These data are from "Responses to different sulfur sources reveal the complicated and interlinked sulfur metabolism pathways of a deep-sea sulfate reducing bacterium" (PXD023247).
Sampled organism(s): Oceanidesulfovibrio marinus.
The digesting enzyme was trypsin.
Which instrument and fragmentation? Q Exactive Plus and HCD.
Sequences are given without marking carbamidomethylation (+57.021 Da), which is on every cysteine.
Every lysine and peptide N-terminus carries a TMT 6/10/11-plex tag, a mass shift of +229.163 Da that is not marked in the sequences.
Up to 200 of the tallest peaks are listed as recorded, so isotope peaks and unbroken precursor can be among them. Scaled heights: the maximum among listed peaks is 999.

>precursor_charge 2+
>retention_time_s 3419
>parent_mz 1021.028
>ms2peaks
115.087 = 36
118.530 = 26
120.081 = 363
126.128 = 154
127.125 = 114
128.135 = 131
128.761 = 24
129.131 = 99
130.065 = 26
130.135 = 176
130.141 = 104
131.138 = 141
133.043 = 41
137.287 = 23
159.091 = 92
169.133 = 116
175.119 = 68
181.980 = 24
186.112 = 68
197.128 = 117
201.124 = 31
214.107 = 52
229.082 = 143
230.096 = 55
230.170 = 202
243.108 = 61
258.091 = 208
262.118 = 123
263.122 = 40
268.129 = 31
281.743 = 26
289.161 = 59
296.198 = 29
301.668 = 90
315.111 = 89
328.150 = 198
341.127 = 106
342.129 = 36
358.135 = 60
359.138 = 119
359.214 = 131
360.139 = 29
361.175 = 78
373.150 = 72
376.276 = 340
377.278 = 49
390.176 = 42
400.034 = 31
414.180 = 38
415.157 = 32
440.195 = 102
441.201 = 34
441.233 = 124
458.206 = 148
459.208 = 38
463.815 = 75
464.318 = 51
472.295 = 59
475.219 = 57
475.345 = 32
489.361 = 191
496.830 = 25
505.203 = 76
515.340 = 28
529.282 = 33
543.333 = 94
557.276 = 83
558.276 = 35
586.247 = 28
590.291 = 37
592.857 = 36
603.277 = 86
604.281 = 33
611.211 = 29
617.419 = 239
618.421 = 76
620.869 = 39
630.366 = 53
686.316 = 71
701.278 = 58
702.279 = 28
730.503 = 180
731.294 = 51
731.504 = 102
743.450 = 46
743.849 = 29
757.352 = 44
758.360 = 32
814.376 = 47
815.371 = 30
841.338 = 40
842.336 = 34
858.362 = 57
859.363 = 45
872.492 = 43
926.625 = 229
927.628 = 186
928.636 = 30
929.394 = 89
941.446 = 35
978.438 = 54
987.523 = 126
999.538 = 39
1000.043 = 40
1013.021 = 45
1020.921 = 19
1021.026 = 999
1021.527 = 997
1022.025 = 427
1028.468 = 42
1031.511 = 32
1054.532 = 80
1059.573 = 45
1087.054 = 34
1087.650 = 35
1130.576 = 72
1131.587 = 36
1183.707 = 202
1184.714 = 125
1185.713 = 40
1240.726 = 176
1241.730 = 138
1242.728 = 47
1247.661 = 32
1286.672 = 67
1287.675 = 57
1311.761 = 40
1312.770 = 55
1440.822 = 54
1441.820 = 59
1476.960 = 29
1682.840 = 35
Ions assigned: y(1) +R = 175.119, y(2) +N = 289.161, y(7) = 941.446, y(8) +L = 1054.532, y(14) = 1682.840, b(1) +E = 359.214, b(2) +L = 472.295, b(3) +A = 543.333, b(4) +S = 630.366, b(5) +L = 743.450, b(6) +E = 872.492, b(7) +D = 987.523, b(9) +LF = 1247.661, a(3) = 515.340, parent 2+ = 1021.026, immonium F = 120.081, tag ion = 230.170, reporter ion = 126.128, reporter ion = 127.125, reporter ion = 128.135, reporter ion = 129.131, reporter ion = 130.135, reporter ion = 130.141, reporter ion = 131.138, parent 2+ 13C = 1021.527, parent 2+ 13C2 = 1022.025
Top hit: ELASLEDLFTFQENR
Posterior probability: 0.99
Elemental formula: C88[13C]4H142N21[15N]O30 | Monoisotopic mass: 2040.0367 Da | Intensity explained: 39% | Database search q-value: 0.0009 | From protein: Acetyl-coenzyme A carboxylase carboxyl transferase subunits beta/alpha (DQK91_13290, A0A6P1ZHS4) | Residues: 54-68 | Protein's organism: Oceanidesulfovibrio marinus | Precursor neutral mass: 2040.041 Da